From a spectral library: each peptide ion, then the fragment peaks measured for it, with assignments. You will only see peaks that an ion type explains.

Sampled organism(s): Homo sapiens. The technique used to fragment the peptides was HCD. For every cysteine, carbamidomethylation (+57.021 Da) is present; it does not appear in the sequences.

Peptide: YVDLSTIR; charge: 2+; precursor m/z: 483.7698
136.077|630 = immonium Y
175.120|70 = y1
201.125|26 = int(LS)
229.120|18 = int(DL)
235.145|733 = a2
263.140|120 = b2
271.178|20 = y2-NH3
288.205|19 = y2
378.168|86 = b3
389.252|35 = y3
459.259|15 = y4-NH3
476.286|157 = y4
589.370|241 = y5
686.385|36 = y6-H2O
704.397|999 = y6
803.466|133 = y7
Confidence: very strong

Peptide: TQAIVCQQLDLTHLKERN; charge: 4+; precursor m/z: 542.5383
101.071|501 = immonium Q
102.055|145 = immonium E
110.071|390 = immonium H
133.043|859 = immonium C(cam)
157.133|439 = int(AI-CO)
185.128|307 = int(AI)
197.128|205 = int(LT-H2O)
201.123|250 = int(LD-CO)
215.139|174 = int(LT)
229.116|179 = int(LD)
230.113|645 = b2
289.095|296 = int(CQ)
301.150|999 = b3
386.239|179 = a4
398.723|370 = y6++
414.234|783 = b4
449.248|300 = y7++
505.789|223 = y8++
506.290|229 = y8++ isotope
513.304|455 = b5
546.297|444 = y4
563.303|724 = y9++
619.845|926 = y10++
659.381|639 = y5
674.871|190 = y11-H2O++
675.364|627 = y11-NH3++
683.879|172 = y11++
739.389|371 = y12-NH3++
796.441|487 = y6
877.445|116 = y14++
897.487|373 = y7
1125.607|141 = y9
Confidence: very strong

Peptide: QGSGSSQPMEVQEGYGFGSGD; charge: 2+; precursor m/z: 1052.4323
117.065|79 = int(GS-CO)
120.081|278 = immonium F
134.045|100 = y1
136.076|266 = immonium Y
145.060|130 = int(GS)
177.102|133 = int(GF-CO)
191.066|562 = y2
205.098|117 = int(GF)
229.101|118 = int(PM)
262.119|124 = int(GFG)
278.098|180 = y3
313.115|146 = b4-NH3
317.109|777 = y4-H2O
330.143|129 = b4
335.119|466 = y4
349.152|207 = int(GFGS)
358.144|513 = int(PME)
400.146|241 = b5-NH3
464.179|178 = y5-H2O
482.190|641 = y5
521.200|207 = y6-H2O
539.208|833 = y6
614.256|999 = b7-H2O
615.245|251 = b7-NH3
632.263|551 = b7
702.277|161 = y7
714.313|185 = int(PMEVQE)
741.281|175 = y8-H2O
759.294|209 = y8
971.388|190 = b10-H2O
989.396|279 = b10
1472.583|185 = y14
Confidence: very strong

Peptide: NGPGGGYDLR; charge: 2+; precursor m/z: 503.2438
127.088|136 = int(GP-CO)
136.076|119 = immonium Y
144.078|50 = a2
155.082|94 = int(GP)
158.094|20 = y1-NH3
172.072|25 = b2
175.120|150 = y1
212.104|38 = int(GPG)
252.099|105 = b3-NH3
269.126|102 = b3
271.177|36 = y2-NH3
288.205|999 = y2
309.121|42 = b4-NH3
403.233|47 = y3
417.711|775 = y8++
437.707|25 = y9-NH3++
446.221|118 = y9++
494.241|92 = parent-H2O++
547.216|178 = int(PGGGYD)
566.294|35 = y4
623.317|217 = y5
680.339|428 = y6
737.361|945 = y7
834.417|215 = y8
Confidence: very strong